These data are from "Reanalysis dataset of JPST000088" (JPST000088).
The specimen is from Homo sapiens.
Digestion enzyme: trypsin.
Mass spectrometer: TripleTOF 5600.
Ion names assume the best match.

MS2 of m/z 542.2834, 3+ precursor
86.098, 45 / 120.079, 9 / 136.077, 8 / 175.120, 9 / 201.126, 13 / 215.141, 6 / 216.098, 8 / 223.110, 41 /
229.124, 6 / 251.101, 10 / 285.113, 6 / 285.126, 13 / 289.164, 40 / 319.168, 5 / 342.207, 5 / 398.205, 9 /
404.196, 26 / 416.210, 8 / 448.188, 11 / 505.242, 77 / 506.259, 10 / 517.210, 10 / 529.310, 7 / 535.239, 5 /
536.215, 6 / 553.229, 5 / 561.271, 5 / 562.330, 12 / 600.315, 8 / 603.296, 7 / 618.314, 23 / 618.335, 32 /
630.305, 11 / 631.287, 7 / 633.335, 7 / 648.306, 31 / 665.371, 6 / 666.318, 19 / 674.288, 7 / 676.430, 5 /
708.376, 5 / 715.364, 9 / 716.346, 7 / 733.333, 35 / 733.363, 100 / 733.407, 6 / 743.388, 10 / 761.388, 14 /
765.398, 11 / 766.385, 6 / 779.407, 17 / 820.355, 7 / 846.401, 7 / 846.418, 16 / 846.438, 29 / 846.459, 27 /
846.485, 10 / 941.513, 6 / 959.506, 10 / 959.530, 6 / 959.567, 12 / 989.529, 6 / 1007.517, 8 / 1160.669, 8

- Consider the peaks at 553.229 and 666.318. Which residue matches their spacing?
  Peak-to-peak difference 113.089; matches leucine or isoleucine (L/I), residue mass 113.084.

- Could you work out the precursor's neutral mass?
  1623.828 Da, from (m/z − 1.00728) × 3.

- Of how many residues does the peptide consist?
  It has 14 residues.

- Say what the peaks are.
  175.120 y1 +R
289.164 y2 +N
404.196 y3 +D
505.242 y4 +T
618.314 y5 +L
733.363 y6 +D
846.438 y7 +L
959.506 y8 +L
251.101 b2 +SY
553.229 b5 +SQS
666.318 b6 +I
779.407 b7 +L
1007.517 b9 +LD
600.315 y5-18
941.513 y8-18
448.188 b4-18
648.306 b6-18
761.388 b7-18
223.110 a2
201.126 int(SI)
215.141 int(LT)
216.098 int(SQ)
342.207 int(LLD)
86.098 immonium L/I
136.077 immonium Y

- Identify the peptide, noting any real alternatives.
  SYSQSILLDLTDNR [0.99]

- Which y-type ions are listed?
  y1, y2, y3, y4, y5, y6, y7 and y8.

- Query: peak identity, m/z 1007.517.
  The peak at m/z 1007.517 is assigned to b9, which represents the first 9 residues (SYSQSILLD), charge 1+.

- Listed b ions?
  b2, b5, b6, b7 and b9.

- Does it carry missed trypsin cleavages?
  Zero.